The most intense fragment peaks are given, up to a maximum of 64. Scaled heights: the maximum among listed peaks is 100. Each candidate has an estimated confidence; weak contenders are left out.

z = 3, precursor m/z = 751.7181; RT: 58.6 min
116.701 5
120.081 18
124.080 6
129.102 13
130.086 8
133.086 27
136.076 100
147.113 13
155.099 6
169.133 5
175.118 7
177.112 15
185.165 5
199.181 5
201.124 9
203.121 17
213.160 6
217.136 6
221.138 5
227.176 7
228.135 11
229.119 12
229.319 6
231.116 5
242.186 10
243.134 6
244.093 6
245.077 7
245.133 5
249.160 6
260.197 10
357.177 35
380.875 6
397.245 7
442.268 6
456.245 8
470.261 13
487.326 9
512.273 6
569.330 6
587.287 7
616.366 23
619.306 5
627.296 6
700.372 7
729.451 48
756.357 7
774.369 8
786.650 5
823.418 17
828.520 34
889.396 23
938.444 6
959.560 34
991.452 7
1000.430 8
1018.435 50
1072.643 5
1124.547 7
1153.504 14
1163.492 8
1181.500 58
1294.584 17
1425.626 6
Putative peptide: [Delta:H(2)C(2)]-KLEDDFDEYIMVIENIIK
Confidence: 40%
Alternative assignments: none
Measured neutral mass: 2252.132 Da
Fragment ions:
immonium F: 120.081
y1-H2O: 129.102
y1-NH3: 130.086
immonium Y: 136.076
y1: 147.113
internal VI-CO: 185.165
internal II-CO: 199.181
internal MV-CO: 203.121
internal VI: 213.160
internal IM-CO: 217.136
internal II: 227.176
internal NI: 228.135
internal MV: 231.116
y2-H2O: 242.186
internal LE: 243.134
internal EN: 244.093
internal ED: 245.077
internal IM: 245.133
y2: 260.197
internal IEN: 357.177
b3: 397.245
internal VIEN: 456.245
internal IENI: 470.261
y4: 487.326
b4: 512.273
y5: 616.366
b5: 627.296
y6: 729.451
b6-H2O: 756.357
b6: 774.369
y7: 828.520
b7: 889.396
y8: 959.560
b8-H2O: 1000.430
b8: 1018.435
y9: 1072.643
a9: 1153.504
b9-H2O: 1163.492
b9: 1181.500
b10: 1294.584
b11: 1425.626

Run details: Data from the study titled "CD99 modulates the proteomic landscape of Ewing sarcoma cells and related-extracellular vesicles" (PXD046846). Source species: Homo sapiens. Experimental condition: strain: TC-71; material: extracellular vesicles from cell culture medium; health: Ewing sarcoma; medium: IMDM with 10% vesicle-depleted fetal bovine serum; time: 24 h conditioning; extract: RIPA lysate, tryptic digest. Proteins were cut into peptides with trypsin. Source instrument: Q Exactive.